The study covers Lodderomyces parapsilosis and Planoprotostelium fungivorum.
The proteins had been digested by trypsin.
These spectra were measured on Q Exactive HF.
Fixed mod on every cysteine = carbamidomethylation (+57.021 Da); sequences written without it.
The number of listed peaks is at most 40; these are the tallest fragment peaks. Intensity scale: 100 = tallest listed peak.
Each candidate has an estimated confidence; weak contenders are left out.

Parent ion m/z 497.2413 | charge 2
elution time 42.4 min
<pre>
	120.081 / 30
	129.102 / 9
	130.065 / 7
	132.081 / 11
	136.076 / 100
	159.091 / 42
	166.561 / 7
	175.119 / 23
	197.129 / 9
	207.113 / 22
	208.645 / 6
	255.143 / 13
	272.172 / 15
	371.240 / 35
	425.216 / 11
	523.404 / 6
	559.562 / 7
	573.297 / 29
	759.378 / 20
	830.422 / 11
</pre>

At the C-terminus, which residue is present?
Arginine, symbol R.

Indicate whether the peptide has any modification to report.
No, there is none to report.

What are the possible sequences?
YAWSDVPR
Reliability: firm, 99%

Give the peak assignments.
{"imm. Y": 136.076, "imm. W": 159.091, "y1": 175.119, "VP internal": 197.129, "a2": 207.113, "y2-NH3": 255.143, "y2": 272.172, "y3": 371.240, "y5": 573.297, "y6": 759.378, "y7": 830.422}

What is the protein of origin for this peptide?
Cytosolic sialic acid 9-O-acetylesterase (PROFUN_12547, A0A2P6N778, Planoprotostelium fungivorum), residues 485 to 492; the same sequence is also encoded elsewhere (other genes: 1).

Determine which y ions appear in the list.
y1, y2, y3, y5, y6 and y7.